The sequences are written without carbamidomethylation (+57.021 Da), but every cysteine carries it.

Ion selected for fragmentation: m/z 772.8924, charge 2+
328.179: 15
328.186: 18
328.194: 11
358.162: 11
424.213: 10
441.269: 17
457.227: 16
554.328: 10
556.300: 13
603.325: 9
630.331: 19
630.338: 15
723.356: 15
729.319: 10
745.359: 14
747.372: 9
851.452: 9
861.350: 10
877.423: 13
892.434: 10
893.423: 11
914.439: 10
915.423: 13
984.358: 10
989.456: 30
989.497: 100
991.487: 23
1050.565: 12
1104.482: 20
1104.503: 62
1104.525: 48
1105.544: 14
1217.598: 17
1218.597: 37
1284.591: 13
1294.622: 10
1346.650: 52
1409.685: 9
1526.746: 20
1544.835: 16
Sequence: VVEIDPFDPTSTPK, probability 99%
Theoretical neutral mass: 1543.7770 Da
Precursor mass error: -4.4 ppm
Share of listed intensity explained: 44%
Cleavages seen: 8 of 13
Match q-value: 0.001
Specificity: one end was not made by the enzyme
Stretches of unproven order: P9-K14
Fragment assignments:
m/z 989.497: y9
m/z 1346.650: y12
m/z 1104.525: y10
m/z 328.186: b3
m/z 441.269: b4
m/z 1217.598: y11
m/z 457.227: internal VEID
m/z 723.356: y13++
m/z 630.338: y6
m/z 745.359: y7
m/z 556.300: b5
m/z 358.162: internal EID
m/z 892.434: y8

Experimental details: The protein sample was treated with trypsin for digestion. These spectra were measured on timsTOF Pro.